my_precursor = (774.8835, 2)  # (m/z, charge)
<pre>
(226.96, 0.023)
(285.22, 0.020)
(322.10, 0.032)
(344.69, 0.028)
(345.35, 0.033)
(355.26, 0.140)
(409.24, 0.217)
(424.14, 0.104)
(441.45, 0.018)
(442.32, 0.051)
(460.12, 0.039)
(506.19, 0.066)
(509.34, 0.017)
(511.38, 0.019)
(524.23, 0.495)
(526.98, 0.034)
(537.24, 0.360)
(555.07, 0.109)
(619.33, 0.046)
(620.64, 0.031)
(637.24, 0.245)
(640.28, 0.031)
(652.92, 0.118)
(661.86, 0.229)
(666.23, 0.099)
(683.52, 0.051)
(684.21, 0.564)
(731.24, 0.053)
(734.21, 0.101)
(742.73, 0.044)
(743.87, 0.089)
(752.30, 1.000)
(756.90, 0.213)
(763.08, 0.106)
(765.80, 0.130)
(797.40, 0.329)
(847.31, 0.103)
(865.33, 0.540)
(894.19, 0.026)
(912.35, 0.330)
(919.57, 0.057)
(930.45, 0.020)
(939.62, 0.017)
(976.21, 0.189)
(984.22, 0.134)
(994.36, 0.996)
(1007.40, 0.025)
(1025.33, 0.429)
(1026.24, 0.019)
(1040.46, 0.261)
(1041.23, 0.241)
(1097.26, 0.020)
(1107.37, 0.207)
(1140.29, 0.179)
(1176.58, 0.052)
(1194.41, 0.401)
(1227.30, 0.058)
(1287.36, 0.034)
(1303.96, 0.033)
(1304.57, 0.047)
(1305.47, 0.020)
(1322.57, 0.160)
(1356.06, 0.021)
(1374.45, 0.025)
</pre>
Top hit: [Delta:H(2)C(2)]-TVQSLEIDLDSM[Oxidation]R - very likely
PTMs: an acetaldehyde adduct on the N-terminus and oxidation on M12
Theoretical neutral mass: 1547.7501 Da
Precursor error: +1.5 ppm
Intensity explained: 82%
Cleavages seen: 11 of 12
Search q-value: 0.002
Source protein: Keratin, type I cytoskeletal 18 (KRT18, P05783)
Organism: Homo sapiens
Stretches of unproven order: T1-V2
What each peak is: b2 (226.96); y2 (322.10); b3 (355.26); y3 (409.24); b4-H2O (424.14); b4 (442.32); y4-H2O (506.19); y4 (524.23); b5-H2O (537.24); b5 (555.07); y5-H2O (619.33); y5 (637.24); y11-H2O++ (652.92); y11++ (661.86); b6-H2O (666.23); b6 (684.21); y6-H2O (734.21); y6 (752.30); parent-H2O++ (765.80); b7 (797.40); y7-H2O (847.31); y7 (865.33); b8-H2O (894.19); b8 (912.35); y8-H2O (976.21); y8 (994.36); b9-H2O (1007.40); b9 (1025.33); b9 isotope (1026.24); y9 (1107.37); b10 (1140.29); y10-H2O (1176.58); y10 (1194.41); y11-H2O (1304.57); y11 (1322.57); b12 (1374.45)

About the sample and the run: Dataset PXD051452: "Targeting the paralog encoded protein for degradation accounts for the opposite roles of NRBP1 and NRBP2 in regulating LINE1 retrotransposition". Sampled organism(s): Homo sapiens. The protein sample was treated with trypsin for digestion. Fragment m/z values are accurate only to about 0.5.